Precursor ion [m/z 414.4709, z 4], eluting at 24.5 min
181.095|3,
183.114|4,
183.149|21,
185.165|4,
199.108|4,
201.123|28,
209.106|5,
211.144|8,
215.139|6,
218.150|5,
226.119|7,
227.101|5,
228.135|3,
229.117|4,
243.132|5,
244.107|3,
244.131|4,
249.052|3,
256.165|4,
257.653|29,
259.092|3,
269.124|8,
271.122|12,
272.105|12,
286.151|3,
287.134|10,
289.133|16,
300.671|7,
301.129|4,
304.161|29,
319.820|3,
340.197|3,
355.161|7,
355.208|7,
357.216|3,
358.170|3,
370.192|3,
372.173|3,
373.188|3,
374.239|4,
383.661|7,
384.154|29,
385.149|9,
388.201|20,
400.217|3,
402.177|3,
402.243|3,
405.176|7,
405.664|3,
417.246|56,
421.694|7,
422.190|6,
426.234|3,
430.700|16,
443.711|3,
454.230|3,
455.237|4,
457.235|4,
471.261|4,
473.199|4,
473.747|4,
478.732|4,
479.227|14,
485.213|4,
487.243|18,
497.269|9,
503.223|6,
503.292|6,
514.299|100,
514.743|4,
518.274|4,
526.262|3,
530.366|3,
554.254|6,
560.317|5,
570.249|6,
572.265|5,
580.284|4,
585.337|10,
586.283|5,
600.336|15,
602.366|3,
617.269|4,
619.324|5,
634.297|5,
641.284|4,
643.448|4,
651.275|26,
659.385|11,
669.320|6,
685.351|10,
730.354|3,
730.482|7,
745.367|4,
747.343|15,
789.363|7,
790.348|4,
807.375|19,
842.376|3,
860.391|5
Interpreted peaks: 304.16: y2+ +ER, 417.25: y3+ +I, 514.30: y4+ +P, 257.65: y4++, 585.34: y5+ +A, 289.13: b2+ +C(cam)K, 388.20: b3+ +V, 503.22: b4+ +N(deam), 617.27: b5+ +N, 745.37: b6+ +K, 373.19: b6++, 860.39: b7+ +D, 430.70: b7++, 487.24: b8++ +L, 286.15: y2-H2O+, 287.13: y2-NH3+, 400.22: y3-NH3+, 497.27: y4-NH3+, 271.12: b2-H2O+, 272.11: b2-NH3+, 370.19: b3-H2O+, 485.21: b4-H2O+, 842.38: b7-H2O+, 421.69: b7-H2O++, 422.19: b7-NH3++, 478.73: b8-NH3++, 183.15: int LP-CO, 201.12: int DL-CO, 211.14: int LP, 215.14: int IE-CO, 229.12: int DL, 243.13: int IE, 244.13: int KD, 357.22: int KDL, 358.17: int N(deam)NK, 473.20: int N(deam)NKD
Peptide candidates:
* C(cam)KVN(deam)NKDLPAPIER	leaning, 75%
* C(cam)KVNN(deam)KDLPAPIER	doubtful, 25%
Observed mass: 1653.854 Da

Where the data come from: Digestion: trypsin. Measured on Q Exactive (HCD).